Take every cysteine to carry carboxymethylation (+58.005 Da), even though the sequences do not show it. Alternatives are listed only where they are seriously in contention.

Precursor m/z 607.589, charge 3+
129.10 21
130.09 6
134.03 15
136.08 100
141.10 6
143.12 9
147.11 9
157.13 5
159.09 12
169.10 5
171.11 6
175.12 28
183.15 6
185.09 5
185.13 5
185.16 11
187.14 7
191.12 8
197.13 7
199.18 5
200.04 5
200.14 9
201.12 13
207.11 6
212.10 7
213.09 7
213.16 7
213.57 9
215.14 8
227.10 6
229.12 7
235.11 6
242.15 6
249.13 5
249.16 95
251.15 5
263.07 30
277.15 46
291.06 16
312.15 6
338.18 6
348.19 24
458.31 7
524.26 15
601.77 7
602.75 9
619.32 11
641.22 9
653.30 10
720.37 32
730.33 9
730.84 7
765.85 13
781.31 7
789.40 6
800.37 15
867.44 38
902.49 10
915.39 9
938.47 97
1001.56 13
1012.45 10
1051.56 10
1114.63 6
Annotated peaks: nothing assigned
Proposed sequence: no confident match
Observed mass: 1819.745 Da

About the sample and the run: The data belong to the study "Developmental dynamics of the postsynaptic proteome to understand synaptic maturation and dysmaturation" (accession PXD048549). Organisms in this study: Callithrix jacchus and Mus musculus. Sample conditions: health: normal; time: adult; extract: postsynaptic density fraction. Proteins were subjected to digestion with trypsin. The instrument in this experiment was Q Exactive HF-X; ions were fragmented by HCD.